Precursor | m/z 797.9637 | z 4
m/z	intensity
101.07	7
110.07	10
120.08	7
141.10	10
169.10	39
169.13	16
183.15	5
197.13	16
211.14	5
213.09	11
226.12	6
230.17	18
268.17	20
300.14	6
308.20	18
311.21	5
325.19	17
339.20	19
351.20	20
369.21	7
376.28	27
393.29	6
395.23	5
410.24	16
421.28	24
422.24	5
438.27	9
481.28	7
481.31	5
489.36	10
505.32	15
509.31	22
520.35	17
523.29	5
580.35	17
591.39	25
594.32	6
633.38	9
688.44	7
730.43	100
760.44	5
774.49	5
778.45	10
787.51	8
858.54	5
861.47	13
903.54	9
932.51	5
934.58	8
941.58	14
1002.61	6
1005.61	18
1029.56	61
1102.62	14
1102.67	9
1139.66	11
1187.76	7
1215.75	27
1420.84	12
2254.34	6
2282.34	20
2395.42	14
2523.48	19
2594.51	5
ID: APAVAVAPTPVQPPIIVAPVATVPAMPQEK(tmt)
How sure: 0.90
Mods: a TMT 6/10/11-plex tag on K30
Monoisotopic mass: 3187.8246 Da
Error: +0.4 ppm
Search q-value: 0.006
Protein's organism: Homo sapiens
Precursor neutral mass: 3187.826 Da
Residues whose order the peaks leave open: A1-P2, A3-V4, P8-T9, P10-Q12, P13-V23
Annotation: 730.43 -> y(4) | 1029.56 -> y(7) | 169.10 -> b(2) | 376.28 -> y(1) | 591.39 -> internal PPIIVA | 421.28 -> internal PPII | 509.31 -> b(6) | 268.17 -> internal PAV | 339.20 -> b(4) | 230.17 -> cleaved tag | 308.20 -> internal PPI | 580.35 -> b(7) | 325.19 -> internal PVQ | 520.35 -> internal PPIIV | 169.13 -> internal PV-CO | 197.13 -> internal PV | 410.24 -> b(5) | 505.32 -> y(2) | 1102.62 -> b(12) | 861.47 -> y(5) | 141.10 -> a(2) | 778.45 -> b(9) | 438.27 -> internal PAVAV | 633.38 -> y(3) | 369.21 -> internal VAPT | 101.07 -> Q immonium | 226.12 -> internal QP | 300.14 -> internal PAM | 311.21 -> a(4) | 183.15 -> internal PI-CO | 523.29 -> internal PTPVQ | 422.24 -> internal PVQP | 481.31 -> a(6) | 211.14 -> internal PI | 760.44 -> b(9)-H2O | 932.51 -> y(6)

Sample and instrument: Taxon: Homo sapiens. The sample: material: esophageal biopsy; multiplexed: Barrett's esophagus, paired adjacent normal and non-Barrett's control biopsies. Proteolysis: trypsin. The instrument used was Q Exactive HF-X. These are deconvoluted peaks, so an ion of higher charge, the precursor included, can appear at its 1+ m/z.